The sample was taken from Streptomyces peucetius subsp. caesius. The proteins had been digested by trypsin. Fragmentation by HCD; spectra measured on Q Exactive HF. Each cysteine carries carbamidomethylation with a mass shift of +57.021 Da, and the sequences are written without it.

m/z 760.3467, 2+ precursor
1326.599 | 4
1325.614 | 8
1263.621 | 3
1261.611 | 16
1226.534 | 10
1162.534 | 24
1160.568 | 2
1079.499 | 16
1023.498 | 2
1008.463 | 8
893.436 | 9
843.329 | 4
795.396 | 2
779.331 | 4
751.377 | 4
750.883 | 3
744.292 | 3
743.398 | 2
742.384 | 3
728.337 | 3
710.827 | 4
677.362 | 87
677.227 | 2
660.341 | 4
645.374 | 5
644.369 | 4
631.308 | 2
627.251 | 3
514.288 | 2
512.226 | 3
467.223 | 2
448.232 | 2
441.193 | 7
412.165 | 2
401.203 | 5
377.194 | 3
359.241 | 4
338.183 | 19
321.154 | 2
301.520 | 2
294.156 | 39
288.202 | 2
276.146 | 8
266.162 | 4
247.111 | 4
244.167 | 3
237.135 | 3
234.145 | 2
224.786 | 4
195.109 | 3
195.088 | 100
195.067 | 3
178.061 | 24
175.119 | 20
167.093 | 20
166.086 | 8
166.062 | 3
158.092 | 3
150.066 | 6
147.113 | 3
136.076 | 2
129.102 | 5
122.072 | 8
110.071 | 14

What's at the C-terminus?
R, arginine.

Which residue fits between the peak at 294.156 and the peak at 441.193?
The gap is 147.037, which matches methionine (M) with oxidation, residue mass 147.035.

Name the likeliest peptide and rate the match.
GHVM[+15.9949]ADTDPLEYR
Reliability: 99%

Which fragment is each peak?
195.09 = b2, 677.36 = y5, 294.16 = b3, 1162.53 = y10-CH4SO, 175.12 = y1, 167.09 = a2, 338.18 = y2, 1261.61 = y11-CH4SO, 1079.50 = y9, 110.07 = imm H, 1226.53 = y10, 893.44 = y7, 1008.46 = y8, 1325.61 = y11, 276.15 = b3-H2O, 441.19 = b4, 266.16 = a3, 843.33 = b8, 779.33 = b8-CH4SO, 660.34 = y5-NH3, 247.11 = internal VM[+15.9949], 377.19 = b4-CH4SO, 237.14 = internal HV, 627.25 = b6, 512.23 = b5, 158.09 = y1-NH3, 467.22 = y3, 321.15 = y2-NH3, 136.08 = imm Y, 448.23 = b5-CH4SO

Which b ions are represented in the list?
b2, b3, b4, b5, b6 and b8.

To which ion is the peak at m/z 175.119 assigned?
For m/z 175.119, the assignment is y1: the last residue (R), charge 1+.